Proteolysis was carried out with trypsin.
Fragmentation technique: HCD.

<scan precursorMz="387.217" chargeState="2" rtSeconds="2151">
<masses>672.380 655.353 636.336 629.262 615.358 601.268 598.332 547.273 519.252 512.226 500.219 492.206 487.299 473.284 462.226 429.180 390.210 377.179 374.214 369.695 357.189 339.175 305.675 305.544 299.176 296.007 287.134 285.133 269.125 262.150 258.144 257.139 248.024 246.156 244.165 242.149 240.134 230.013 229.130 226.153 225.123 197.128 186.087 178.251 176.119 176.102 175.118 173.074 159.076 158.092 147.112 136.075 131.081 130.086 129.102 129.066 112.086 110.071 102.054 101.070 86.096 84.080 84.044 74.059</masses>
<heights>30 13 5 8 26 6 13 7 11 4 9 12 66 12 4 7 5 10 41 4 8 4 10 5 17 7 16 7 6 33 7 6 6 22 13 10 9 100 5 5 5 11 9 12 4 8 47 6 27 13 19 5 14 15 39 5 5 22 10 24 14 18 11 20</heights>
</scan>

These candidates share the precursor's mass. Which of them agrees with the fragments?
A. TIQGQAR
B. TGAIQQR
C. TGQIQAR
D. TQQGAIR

Candidate C. Count of matched b and y ions: 4 for A, 4 for B, 8 for C and 2 for D.

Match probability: 99%
Fragment assignments:
74.059: a1
84.044: immonium Q-NH3
86.096: immonium L/I
101.070: immonium Q
112.086: immonium R-NH3
131.081: a2
158.092: y1-NH3
159.076: b2
175.118: y1
176.119: y1 iso1
229.130: y2-NH3
246.156: y2
269.125: b3-H2O
287.134: b3
357.189: y3-NH3
374.214: y3
487.299: y4
598.332: y5-NH3
615.358: y5
655.353: y6-NH3
672.380: y6